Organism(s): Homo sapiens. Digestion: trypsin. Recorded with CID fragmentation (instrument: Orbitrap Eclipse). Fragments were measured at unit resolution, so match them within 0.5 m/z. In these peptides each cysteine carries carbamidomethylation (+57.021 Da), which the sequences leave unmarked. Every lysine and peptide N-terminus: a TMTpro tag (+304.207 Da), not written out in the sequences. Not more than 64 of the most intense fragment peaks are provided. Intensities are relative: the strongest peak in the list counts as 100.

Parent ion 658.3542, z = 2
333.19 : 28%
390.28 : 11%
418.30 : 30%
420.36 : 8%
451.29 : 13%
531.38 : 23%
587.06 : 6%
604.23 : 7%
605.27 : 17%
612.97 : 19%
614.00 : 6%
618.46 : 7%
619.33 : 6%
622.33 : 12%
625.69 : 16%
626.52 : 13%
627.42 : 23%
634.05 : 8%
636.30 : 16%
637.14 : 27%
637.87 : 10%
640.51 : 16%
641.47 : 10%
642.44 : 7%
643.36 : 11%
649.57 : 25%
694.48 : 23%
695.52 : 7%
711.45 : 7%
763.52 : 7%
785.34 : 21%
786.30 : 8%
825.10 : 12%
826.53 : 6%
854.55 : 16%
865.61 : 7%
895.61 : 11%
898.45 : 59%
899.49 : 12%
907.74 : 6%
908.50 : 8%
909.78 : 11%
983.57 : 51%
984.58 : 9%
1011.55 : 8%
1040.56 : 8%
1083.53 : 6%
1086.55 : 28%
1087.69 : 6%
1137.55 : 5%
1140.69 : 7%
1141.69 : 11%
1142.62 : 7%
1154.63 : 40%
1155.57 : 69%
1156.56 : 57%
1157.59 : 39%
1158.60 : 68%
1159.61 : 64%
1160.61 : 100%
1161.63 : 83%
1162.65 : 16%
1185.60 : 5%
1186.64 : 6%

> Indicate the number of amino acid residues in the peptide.
8 residues long.

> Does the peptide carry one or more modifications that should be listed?
The answer is no.

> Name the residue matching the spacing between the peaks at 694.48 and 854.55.
The gap amounts to 160.07; the matching residue is cysteine (C) with carbamidomethylation at residue mass 160.03.

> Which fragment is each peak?
898.45: y(7), 983.57: b(5), 418.30: b(1), 333.19: y(3), 649.57: precursor-H2O(2+), 694.48: b(3), 531.38: b(2), 785.34: y(6), 605.27: y(5)-NH3, 854.55: b(4), 899.49: y(7)+i, 622.33: y(5), 390.28: a(1), 1141.69: b(7), 984.58: b(5)+i, 1040.56: b(6), 786.30: y(6)+i, 1142.62: b(7)+i, 604.23: y(5)-H2O, 695.52: b(3)+i, 826.53: a(4)

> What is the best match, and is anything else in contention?
1. LLYCEGTR 99%

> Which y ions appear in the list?
y3, y5, y6 and y7.

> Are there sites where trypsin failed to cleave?
None were missed.

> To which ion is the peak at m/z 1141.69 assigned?
Peak m/z 1141.69 -> b(7): the first 7 residues (LLYCEGT), charge 1+.

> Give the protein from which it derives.
1-acyl-sn-glycerol-3-phosphate acyltransferase gamma (AGPAT3, Q9NRZ7), residues 172 to 179.